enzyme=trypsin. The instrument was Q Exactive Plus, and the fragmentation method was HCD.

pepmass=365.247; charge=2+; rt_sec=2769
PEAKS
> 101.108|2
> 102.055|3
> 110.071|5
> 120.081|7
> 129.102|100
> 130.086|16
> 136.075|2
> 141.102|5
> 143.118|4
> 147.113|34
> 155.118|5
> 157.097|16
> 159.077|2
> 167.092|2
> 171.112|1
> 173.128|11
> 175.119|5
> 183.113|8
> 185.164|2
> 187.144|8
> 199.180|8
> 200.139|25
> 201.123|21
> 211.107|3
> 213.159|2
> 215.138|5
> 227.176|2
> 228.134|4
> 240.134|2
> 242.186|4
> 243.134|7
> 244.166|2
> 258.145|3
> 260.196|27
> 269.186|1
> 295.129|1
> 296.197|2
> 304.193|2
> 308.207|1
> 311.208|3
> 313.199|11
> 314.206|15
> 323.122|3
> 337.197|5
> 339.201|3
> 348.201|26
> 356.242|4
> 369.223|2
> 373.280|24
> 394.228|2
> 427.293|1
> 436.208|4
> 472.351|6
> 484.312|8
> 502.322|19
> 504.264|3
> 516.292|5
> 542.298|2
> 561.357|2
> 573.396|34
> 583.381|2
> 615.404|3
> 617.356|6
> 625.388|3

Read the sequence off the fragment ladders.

From precursor m/z 365.247 and charge 2+, the neutral mass comes to 728.479 Da.

Series: y; read from: C-terminus; start: water plus a proton (19.018):
y1 147.113: +128.095 = K
y2 260.196: +113.083 = L/I
y3 373.280: +113.084 = L/I
y4 472.351: +99.071 = V
y5 573.396: +101.045 = T
Final y -> MH+: 156.09 = a mass that would fit R, or G + V

b ladder as read from the N-terminus, with a proton (1.007) as the base:
b 157.097: +156.090 = a mass that would fit R, or G + V
b 258.145: +101.048 = T
b 583.381: +325.236 = a stretch that the mass alone does not identify
Step from the last b ion to MH+ less water: 128.10 = K

These singly charged ions give only part of the sequence: [gap 156.090]TVLLK. Mass does not tell L from I, so L stands for either.

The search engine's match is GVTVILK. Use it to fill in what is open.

156.090 Da is GV, whose residues add up to 156.090.
Peptide mass: 728.480 Da (calculated).

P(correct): 0.90
What each peak is: 147.113 [y1], 260.196 [y2], 373.280 [y3], 472.351 [y4], 573.396 [y5], 157.097 [b2], 258.145 [b3], 583.381 [b6], 130.086 [y1-NH3], 242.186 [y2-H2O], 240.134 [b3-H2O], 339.201 [b4-H2O], 129.102 [a2], 356.242 [precursor-H2O(2+)], 173.128 [int VT-CO], 183.113 [int VT-H2O], 185.164 [int VI-CO], 199.180 [int IL-CO], 201.123 [int VT], 213.159 [int VI], 227.176 [int IL], 296.197 [int TVI-H2O], 314.206 [int TVI], 427.293 [int TVIL], 101.108 [immonium K]